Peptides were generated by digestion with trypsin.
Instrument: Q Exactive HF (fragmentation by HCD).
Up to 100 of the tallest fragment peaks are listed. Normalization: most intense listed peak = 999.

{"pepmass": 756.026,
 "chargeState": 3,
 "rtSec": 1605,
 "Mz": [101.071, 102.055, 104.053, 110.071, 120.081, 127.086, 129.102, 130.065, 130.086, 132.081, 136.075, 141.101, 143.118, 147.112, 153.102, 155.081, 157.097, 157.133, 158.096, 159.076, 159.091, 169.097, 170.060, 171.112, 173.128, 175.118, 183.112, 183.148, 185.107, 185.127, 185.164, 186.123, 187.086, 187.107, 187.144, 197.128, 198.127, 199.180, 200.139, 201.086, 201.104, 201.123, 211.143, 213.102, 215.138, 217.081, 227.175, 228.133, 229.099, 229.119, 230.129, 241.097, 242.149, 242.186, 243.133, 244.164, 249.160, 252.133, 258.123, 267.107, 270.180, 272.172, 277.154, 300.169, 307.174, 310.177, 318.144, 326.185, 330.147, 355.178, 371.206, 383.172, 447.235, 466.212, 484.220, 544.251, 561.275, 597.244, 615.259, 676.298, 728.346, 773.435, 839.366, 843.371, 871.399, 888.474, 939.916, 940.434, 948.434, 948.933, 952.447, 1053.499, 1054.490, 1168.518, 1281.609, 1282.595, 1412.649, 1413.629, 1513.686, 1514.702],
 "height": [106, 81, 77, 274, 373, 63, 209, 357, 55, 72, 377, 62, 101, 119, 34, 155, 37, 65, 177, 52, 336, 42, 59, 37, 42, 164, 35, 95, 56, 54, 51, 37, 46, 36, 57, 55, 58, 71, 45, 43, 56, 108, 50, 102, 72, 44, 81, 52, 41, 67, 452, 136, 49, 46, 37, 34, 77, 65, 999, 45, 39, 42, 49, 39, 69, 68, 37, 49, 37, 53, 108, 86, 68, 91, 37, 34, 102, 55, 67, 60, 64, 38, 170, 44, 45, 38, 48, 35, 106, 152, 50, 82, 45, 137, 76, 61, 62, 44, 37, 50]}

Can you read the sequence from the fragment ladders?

Precursor m/z = 756.026, charge = 3+, neutral mass = 2265.056 Da.

y ions read from the C-terminal end; the starting point is water plus a proton (19.018):
y1 147.112: +128.094 = K
y2 310.177: +163.065 = Y
y3 447.235: +137.058 = H
y4 561.275: +114.040 = N
y5 676.298: +115.023 = D
y6 839.366: +163.068 = Y
y7 952.447: +113.081 = L/I
y8 1053.499: +101.052 = T
y9 1168.518: +115.019 = D
y10 1281.609: +113.091 = L/I
y11 1412.649: +131.040 = M
y12 1513.686: +101.037 = T
The whole peptide (MH+) lies 752.38 above the last y ion, matching a gap (residues unknown)

Reading from the N-terminal end, the b series starts at a proton (1.007):
b2 258.123: +257.116 = a gap that may be A + W, or E + Q (this step gives no order)
b3 371.206: +113.083 = L/I

Between the cleavages of b 371.206 and y 1513.686, by the precursor mass: 382.18 = a gap (residues unknown)

The steps fix <gap 257.116>L<gap 382.18>TMLDTLYDNHYK, where a mass stands for residues that they leave open. L is written for L/I.

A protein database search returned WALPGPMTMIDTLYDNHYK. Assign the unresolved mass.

The gap of 257.116 is WA, calculated 257.116.
The gap of 382.18 is PGPM, calculated 382.167.
The peptide's calculated mass is 2265.060 Da.

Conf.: very high
Peak assignments: 104.053 = imm(M) | 110.071 = imm(H) | 127.086 = int. PG-28 | 129.102 = y1-18 | 130.086 = y1-17 | 136.075 = imm(Y) | 147.112 = y1 | 155.081 = int. PG | 157.133 = int. AL-28 | 159.091 = imm(W) | 183.148 = int. LP-28 | 185.127 = int. AL | 187.144 = int. TL-28 | 197.128 = int. TL-18 | 201.104 = int. PM-28 | 201.123 = int. ID-28 | 211.143 = int. LP | 215.138 = int. TL | 217.081 = int. DT | 229.099 = int. PM | 229.119 = int. ID | 230.129 = a2 | 249.160 = int. LY-28 | 252.133 = int. PGP | 258.123 = b2 | 277.154 = int. LY | 310.177 = y2 | 330.147 = int. PMT | 371.206 = b3 | 383.172 = int. PGPM | 447.235 = y3 | 484.220 = int. PGPMT | 544.251 = y4-17 | 561.275 = y4 | 615.259 = int. PGPMTM | 676.298 = y5 | 839.366 = y6 | 871.399 = y14^2+ | 939.916 = y16-17^2+ | 948.434 = y16^2+ | 948.933 = y16^2+ 13C | 952.447 = y7 | 1053.499 = y8 | 1168.518 = y9 | 1281.609 = y10 | 1412.649 = y11 | 1513.686 = y12 | 1514.702 = y12 13C